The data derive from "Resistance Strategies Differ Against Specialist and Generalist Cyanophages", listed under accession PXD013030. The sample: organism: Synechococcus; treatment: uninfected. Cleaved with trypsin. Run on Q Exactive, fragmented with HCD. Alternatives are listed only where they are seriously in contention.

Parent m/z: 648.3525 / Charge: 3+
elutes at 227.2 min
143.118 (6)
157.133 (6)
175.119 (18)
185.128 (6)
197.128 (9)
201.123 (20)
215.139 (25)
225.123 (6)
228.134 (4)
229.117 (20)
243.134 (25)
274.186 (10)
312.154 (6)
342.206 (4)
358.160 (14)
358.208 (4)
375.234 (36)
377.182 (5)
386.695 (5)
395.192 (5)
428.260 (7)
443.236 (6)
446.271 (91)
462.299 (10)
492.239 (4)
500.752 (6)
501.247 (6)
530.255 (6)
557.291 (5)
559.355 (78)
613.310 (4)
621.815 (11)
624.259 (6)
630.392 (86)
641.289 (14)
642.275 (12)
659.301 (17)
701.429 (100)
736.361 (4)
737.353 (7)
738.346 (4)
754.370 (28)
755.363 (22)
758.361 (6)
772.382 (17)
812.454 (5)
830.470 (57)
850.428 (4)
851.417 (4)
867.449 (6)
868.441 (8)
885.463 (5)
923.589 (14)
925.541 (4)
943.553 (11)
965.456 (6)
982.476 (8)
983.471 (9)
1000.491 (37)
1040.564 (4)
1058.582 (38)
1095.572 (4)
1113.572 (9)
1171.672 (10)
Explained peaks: 157.133 [int AL-CO], 175.119 [y1], 185.128 [int AL], 201.123 [int LS], 215.139 [a2], 225.123 [b2-H2O], 228.134 [int NL], 229.117 [int LD], 243.134 [b2], 274.186 [y2], 312.154 [b3-H2O], 358.160 [int DLE], 358.208 [y3-NH3], 375.234 [y3], 428.260 [y4-H2O], 446.271 [y4], 559.355 [y5], 630.392 [y6], 641.289 [b6-H2O], 642.275 [b6-NH3], 659.301 [b6], 701.429 [y7], 754.370 [b7-H2O], 755.363 [b7-NH3], 772.382 [b7], 812.454 [y8-H2O], 830.470 [y8], 867.449 [b8-H2O], 868.441 [b8-NH3], 885.463 [b8], 925.541 [y9-H2O], 943.553 [y9], 982.476 [b9-H2O], 983.471 [b9-NH3], 1000.491 [b9], 1040.564 [y10-H2O], 1058.582 [y10], 1095.572 [b10-H2O], 1113.572 [b10], 1171.672 [y11]
Proposed peptide: ELSTNNLLDLEAALATVR
Assignment confidence: 0.99
Matched intensity: 86%; Bond coverage: 13 of 17; Order taken from the database: E1-L2, S3-N6